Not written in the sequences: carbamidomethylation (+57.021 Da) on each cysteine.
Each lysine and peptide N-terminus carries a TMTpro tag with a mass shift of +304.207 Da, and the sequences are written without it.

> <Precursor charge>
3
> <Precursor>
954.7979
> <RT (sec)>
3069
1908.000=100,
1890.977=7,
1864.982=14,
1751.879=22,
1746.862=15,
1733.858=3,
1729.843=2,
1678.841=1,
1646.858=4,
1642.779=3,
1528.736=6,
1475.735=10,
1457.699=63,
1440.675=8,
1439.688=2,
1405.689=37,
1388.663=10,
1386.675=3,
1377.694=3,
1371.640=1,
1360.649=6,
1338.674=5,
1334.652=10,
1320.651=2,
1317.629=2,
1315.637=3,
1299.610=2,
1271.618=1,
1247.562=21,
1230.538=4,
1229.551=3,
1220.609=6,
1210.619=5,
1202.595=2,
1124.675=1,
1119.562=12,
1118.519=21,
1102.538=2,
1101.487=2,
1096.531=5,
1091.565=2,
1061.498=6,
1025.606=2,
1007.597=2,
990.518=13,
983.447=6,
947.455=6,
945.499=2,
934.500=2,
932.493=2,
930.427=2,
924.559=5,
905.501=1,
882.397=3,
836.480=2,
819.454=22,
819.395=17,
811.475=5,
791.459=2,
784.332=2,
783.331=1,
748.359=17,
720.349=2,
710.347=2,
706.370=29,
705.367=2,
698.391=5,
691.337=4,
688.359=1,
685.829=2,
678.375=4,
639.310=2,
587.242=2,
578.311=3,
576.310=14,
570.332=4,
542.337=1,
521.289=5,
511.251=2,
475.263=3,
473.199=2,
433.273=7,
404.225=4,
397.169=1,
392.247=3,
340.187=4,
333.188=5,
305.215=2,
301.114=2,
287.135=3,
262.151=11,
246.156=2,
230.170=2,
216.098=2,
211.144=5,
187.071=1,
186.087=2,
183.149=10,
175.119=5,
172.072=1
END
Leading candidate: SEGQLNGETNAPIEGNQAGDTAASAR
Match confidence: confident, 99%
PTMs: only the fixed ones
Formula: C109[13C]7H189N35[15N]2O47
Backbone bonds with an ion: 24 of 25
Precursor neutral mass: 2861.372 Da
Peak labels: y15 = 1457.70; b11 = 1405.69; b4 = 706.37; b5 = 819.45; y13 = 1247.56; y12 = 1118.52; y8 = 748.36; y9 = 819.40; y6 = 576.31; b7 = 990.52; b8 = 1119.56; b11-NH3 = 1388.66; b10 = 1334.65; internal PI-CO = 183.15; y15-NH3 = 1440.68; b9 = 1220.61; y10 = 947.46; y16 = 1528.74; y11 = 1061.50; y14 = 1360.65; b2 = 521.29; y1 = 175.12; y3 = 333.19; internal PI = 211.14; internal PIE = 340.19; y4 = 404.23; y13-NH3 = 1230.54; y7 = 691.34; a4 = 678.38; b3 = 578.31; y17 = 1642.78; y5 = 475.26; b1 = 392.25; y13-H2O = 1229.55; internal TNA = 287.14; a11 = 1377.69; y10-NH3 = 930.43; a5 = 791.46; a8 = 1091.57; y15-H2O = 1439.69; internal TN = 216.10; internal PIEGNQ = 639.31; y2 = 246.16; b10-NH3 = 1317.63; y12-NH3 = 1101.49; b8-NH3 = 1102.54; whole tag = 305.22; internal NGE = 301.11; b9-H2O = 1202.60; internal GQ = 186.09; y15-H2O++ = 720.35; internal PIEGN = 511.25; internal EG = 187.07; internal NG = 172.07; b4-H2O = 688.36

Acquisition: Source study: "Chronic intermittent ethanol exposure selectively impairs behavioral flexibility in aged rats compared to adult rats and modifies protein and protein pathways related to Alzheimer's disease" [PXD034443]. Taxonomy: Rattus norvegicus. Sample details: material: hippocampus; time: young adult (8 weeks old at start); tmt mix: ethanol gavage and water gavage rats; fraction: 3. The sample was digested using trypsin. Recorded on Q Exactive HF.